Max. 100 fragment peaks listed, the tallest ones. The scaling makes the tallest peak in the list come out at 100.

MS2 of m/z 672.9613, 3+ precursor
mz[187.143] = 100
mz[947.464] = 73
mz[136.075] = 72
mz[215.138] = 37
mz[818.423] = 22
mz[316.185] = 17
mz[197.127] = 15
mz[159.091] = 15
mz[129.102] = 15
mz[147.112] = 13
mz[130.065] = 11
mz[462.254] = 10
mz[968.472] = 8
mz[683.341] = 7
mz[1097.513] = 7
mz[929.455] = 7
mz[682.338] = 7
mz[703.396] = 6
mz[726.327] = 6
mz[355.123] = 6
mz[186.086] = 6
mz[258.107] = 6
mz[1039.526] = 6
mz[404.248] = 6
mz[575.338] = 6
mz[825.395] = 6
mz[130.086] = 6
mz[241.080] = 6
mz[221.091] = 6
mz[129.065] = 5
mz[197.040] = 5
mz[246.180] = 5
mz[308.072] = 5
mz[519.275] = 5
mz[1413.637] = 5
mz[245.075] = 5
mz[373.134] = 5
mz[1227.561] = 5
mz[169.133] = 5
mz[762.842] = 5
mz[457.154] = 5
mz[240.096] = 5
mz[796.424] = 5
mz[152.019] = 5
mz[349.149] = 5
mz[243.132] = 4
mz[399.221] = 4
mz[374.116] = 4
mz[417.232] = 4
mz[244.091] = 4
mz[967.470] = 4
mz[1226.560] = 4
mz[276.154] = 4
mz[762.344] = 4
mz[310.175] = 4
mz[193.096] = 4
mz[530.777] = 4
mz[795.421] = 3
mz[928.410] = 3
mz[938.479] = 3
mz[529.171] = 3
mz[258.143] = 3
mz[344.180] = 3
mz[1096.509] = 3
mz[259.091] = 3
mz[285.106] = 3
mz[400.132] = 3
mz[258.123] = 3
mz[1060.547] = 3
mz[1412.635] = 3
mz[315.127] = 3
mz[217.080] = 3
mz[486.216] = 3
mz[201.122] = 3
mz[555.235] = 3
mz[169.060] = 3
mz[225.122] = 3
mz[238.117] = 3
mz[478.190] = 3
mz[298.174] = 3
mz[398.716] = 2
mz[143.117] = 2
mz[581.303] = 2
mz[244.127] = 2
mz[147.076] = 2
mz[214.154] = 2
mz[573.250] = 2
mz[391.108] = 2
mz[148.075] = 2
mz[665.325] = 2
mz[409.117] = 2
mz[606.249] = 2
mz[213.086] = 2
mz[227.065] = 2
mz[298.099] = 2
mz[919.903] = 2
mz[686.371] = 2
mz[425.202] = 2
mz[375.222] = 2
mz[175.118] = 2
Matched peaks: 147.11 y1, 276.15 y2, 404.25 y3, 519.28 y4, 682.34 y5, 795.42 y6, 967.47 y8, 1096.51 y9, 221.09 b2, 349.15 b3, 478.19 b4, 606.25 b5, 129.10 y1-H2O, 130.09 y1-NH3, 258.14 y2-H2O, 193.10 a2, 315.13 internal GQE, 136.08 imm. Y, 159.09 imm. W
First choice: YGQEQWEEGDLYDKEK, 0.99
Mods: none | Precursor mass error: -6.3 ppm | Share of listed intensity explained: 24% | Backbone bonds with an ion: 12 of 15 | From protein: Titin (Ttn, A2ASS6) | Position in protein: 1690-1705

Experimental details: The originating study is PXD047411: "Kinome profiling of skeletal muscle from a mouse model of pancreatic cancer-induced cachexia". Sampled organism(s): Mus musculus. The digesting enzyme was trypsin. Spectra were recorded on Q Exactive HF using HCD fragmentation.